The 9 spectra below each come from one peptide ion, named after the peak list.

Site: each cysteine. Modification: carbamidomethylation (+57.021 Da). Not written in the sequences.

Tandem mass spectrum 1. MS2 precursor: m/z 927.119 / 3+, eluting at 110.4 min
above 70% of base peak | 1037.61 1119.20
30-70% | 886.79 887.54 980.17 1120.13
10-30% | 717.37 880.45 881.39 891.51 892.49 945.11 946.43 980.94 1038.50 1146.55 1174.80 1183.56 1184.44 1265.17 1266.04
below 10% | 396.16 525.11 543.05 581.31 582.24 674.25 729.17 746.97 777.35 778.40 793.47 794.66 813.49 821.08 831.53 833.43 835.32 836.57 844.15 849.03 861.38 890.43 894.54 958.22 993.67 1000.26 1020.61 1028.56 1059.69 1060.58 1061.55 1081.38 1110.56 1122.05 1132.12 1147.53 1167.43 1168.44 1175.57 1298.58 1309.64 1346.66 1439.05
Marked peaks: 396.16 b3-H2O, 525.11 b4-H2O, 543.05 b4, 581.31 y4, 717.37 y5, 794.66 y13++, 821.08 b6, 886.79 y15++, 946.43 y7, 980.17 y17++, 1037.61 y18++, 1119.20 y19++, 1146.55 y9, 1147.53 y9 M+1, 1183.56 y20++, 1265.17 y21++, 1346.66 y11
Plausible peptides:
* YSYEYDADGQLQTVSINDK[Label:13C(6)15N(2)]PLWR[Label:13C(6)15N(4)] - 99%

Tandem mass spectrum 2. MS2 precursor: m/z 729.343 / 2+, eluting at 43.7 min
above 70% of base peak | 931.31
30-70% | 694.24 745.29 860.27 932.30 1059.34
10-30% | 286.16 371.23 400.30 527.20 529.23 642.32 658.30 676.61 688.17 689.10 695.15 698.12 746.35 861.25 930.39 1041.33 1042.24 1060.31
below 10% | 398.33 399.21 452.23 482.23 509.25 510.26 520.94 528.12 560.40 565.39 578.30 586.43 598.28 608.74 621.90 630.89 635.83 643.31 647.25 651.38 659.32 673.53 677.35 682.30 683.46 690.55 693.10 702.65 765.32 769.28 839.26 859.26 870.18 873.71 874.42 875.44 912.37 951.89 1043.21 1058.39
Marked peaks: 286.16 b3, 371.23 a4, 399.21 b4, 400.30 y3, 509.25 b5-H2O, 510.26 b5-NH3, 527.20 b5, 529.23 y4, 598.28 b6, 658.30 y5, 659.32 y5 M+1, 745.29 y6, 746.35 y6 M+1, 860.27 y7, 861.25 y7 M+1, 912.37 b9-NH3, 931.31 y8, 932.30 y8 M+1, 1041.33 b10-NH3 or y9-H2O, 1058.39 b10, 1059.34 y9, 1060.31 y9 M+1
Plausible peptides:
* LGDLQADSEESQR[Label:13C(6)15N(4)] - 99%

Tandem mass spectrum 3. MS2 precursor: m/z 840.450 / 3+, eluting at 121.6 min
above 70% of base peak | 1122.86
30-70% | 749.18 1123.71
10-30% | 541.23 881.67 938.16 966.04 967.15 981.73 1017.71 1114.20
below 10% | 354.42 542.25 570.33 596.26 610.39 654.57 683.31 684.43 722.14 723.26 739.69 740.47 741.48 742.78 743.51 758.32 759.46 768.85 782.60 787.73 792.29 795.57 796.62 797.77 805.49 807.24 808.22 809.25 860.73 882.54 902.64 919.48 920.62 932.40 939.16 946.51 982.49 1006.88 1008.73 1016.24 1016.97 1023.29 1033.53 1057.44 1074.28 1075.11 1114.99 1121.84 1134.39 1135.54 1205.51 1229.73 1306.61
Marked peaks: 541.23 b5-NH3, 542.25 b5-NH3 M+1, 570.33 y5, 683.31 y6, 749.18 y22+++, 758.32 b7, 796.62 y15++, 881.67 y17++, 919.48 y8, 938.16 y18++, 981.73 y19++, 1033.53 y9, 1074.28 y21++, 1122.86 y22++, 1134.39 y10, 1135.54 y10 M+1, 1205.51 y11, 1306.61 y12
Plausible peptides:
* QFPNASLIGLTATATNHVLTDAQK[Label:13C(6)15N(2)] - 99%

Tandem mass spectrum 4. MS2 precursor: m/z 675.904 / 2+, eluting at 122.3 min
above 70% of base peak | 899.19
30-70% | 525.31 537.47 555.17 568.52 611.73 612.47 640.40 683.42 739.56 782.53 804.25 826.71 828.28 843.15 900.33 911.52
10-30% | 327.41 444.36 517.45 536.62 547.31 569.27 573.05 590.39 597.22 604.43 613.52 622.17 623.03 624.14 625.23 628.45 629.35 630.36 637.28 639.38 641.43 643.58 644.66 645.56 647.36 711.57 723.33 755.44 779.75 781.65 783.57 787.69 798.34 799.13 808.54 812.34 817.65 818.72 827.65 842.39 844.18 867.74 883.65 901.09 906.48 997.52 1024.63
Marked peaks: 327.41 b3, 525.31 y5, 569.27 b5, 612.47 y6, 613.52 y6 M+1, 683.42 y7, 739.56 b7, 782.53 y8, 783.57 y8 M+1, 808.54 b8-H2O, 826.71 b8, 883.65 b9, 911.52 y9, 1024.63 y10
Plausible peptides:
* VNILEVASGAVLR[Label:13C(6)15N(4)] - 99%

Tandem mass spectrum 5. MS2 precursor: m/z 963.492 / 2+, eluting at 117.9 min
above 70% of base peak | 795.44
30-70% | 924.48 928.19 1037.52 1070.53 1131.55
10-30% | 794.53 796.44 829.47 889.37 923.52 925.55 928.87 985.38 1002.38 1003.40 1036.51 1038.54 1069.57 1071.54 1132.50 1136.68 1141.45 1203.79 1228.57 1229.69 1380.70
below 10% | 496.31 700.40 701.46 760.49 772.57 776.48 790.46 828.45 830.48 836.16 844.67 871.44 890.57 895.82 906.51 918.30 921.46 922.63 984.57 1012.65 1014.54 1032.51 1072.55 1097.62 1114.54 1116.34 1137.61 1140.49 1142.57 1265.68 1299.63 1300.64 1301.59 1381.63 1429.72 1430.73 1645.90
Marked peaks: 496.31 y4, 790.46 b7, 795.44 y7, 796.44 y7 M+1, 871.44 b8-H2O, 889.37 b8, 906.51 y8-H2O, 924.48 y8, 925.55 y8 M+1, 984.57 b9-H2O, 1002.38 b9, 1037.52 y9, 1038.54 y9 M+1, 1114.54 b10-NH3, 1131.55 b10, 1132.50 b10 M+1, 1136.68 y10, 1137.61 y10 M+1, 1228.57 b11, 1265.68 y11, 1380.70 y12, 1381.63 y12 M+1
Plausible peptides:
* IEFGVDEVIEPSDTLPR[Label:13C(6)15N(4)] - 99%

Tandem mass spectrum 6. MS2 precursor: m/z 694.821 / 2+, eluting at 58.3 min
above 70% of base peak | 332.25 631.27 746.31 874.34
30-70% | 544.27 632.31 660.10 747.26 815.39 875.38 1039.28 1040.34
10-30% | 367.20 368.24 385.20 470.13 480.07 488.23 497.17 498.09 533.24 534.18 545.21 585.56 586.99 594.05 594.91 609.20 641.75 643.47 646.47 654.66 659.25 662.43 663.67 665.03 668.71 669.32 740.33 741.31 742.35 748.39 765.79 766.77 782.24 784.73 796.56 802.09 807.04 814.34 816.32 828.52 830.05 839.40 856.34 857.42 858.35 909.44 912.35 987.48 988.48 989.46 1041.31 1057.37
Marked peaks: 332.25 y2, 385.20 b4-NH3, 497.17 b5-H2O, 544.27 y4, 545.21 y4 M+1, 631.27 y5, 632.31 y5 M+1, 740.33 b7-H2O, 741.31 b7-NH3, 742.35 b7-NH3 M+1, 746.31 y6, 856.34 y7-H2O, 874.34 y7, 875.38 y7 M+1, 987.48 y8, 988.48 y8 M+1, 1057.37 b10
Plausible peptides:
* QGSEIQDSPDFR[Label:13C(6)15N(4)] - 99%

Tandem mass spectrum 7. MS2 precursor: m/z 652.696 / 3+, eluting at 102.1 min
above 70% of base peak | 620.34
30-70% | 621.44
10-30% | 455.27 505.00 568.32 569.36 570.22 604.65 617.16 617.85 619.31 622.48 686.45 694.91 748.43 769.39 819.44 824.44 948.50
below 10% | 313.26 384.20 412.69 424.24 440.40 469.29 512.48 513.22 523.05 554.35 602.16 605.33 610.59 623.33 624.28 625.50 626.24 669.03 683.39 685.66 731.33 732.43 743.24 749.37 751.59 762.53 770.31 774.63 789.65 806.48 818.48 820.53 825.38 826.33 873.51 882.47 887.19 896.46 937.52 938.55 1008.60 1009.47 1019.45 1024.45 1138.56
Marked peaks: 313.26 b3, 384.20 b4, 455.27 b5, 469.29 b9++, 505.00 b10++, 568.32 b6, 604.65 b12++, 620.34 y6, 621.44 y6 M+1, 669.03 b13++, 694.91 y13++, 731.33 y7-NH3, 748.43 y7, 749.37 y7 M+1, 751.59 y14++, 806.48 b8-H2O, 819.44 y8, 820.53 y8 M+1, 824.44 b8, 825.38 b8 M+1, 937.52 b9, 948.50 y9, 1008.60 b10, 1009.47 b10 M+1, 1019.45 y10
Plausible peptides:
* ALQAAIQQLAEAQPEATAK[Label:2H(4)] - 99%

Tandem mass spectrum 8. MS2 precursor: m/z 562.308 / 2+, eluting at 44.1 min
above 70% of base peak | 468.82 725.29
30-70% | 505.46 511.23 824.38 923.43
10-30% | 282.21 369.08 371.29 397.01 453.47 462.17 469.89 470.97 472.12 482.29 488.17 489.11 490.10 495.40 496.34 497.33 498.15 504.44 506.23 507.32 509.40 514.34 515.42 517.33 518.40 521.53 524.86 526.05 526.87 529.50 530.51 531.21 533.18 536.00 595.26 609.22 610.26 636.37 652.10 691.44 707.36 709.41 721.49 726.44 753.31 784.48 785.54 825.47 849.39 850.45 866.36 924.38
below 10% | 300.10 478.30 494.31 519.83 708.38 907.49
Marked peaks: 282.21 b3-H2O, 300.10 b3, 511.23 y4, 595.26 b6-H2O, 610.26 y5, 725.29 y6, 726.44 y6 M+1, 824.38 y7, 825.47 y7 M+1, 923.43 y8, 924.38 y8 M+1
Plausible peptides:
* VTVVDVNESR[Label:13C(6)] - 99%

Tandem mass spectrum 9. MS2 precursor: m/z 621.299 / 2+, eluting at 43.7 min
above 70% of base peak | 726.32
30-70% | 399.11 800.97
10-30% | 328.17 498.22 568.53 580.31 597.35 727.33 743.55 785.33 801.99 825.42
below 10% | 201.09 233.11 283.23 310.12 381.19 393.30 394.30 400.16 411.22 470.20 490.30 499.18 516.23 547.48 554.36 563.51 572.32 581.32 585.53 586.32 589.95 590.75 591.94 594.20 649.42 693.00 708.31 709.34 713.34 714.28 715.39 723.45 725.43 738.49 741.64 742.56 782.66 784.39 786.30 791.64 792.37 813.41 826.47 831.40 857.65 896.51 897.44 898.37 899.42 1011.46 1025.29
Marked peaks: 283.23 y2, 328.17 b3-H2O, 393.30 y3-H2O, 399.11 b4-H2O, 400.16 b4-H2O M+1, 411.22 y3, 498.22 b5-H2O, 499.18 b5-H2O M+1, 516.23 b5, 580.31 y4-NH3, 581.32 y4-NH3 M+1, 597.35 y4, 708.31 y5-H2O, 709.34 y5-NH3, 726.32 y5, 727.33 y5 M+1, 813.41 b7-H2O, 825.42 y6, 826.47 y6 M+1, 831.40 b7, 896.51 y7, 897.44 y7 M+1
Plausible peptides:
* ESEAVEWQQK[Label:13C(6)15N(2)] - 99%

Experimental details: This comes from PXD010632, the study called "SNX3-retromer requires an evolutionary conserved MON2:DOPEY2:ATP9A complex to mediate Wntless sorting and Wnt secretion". This one is from Homo sapiens. Sample details: strain: RPE-1; material: cell lysate; extract: GFP nanotrap immunoprecipitation; silac channels: GFP (light), GFP-SNX3 (medium), GFP-SNX12 (heavy). Proteolysis was carried out with trypsin. Instrument: LTQ Orbitrap Velos (fragmentation by CID). Fragment tolerance: 0.5 m/z.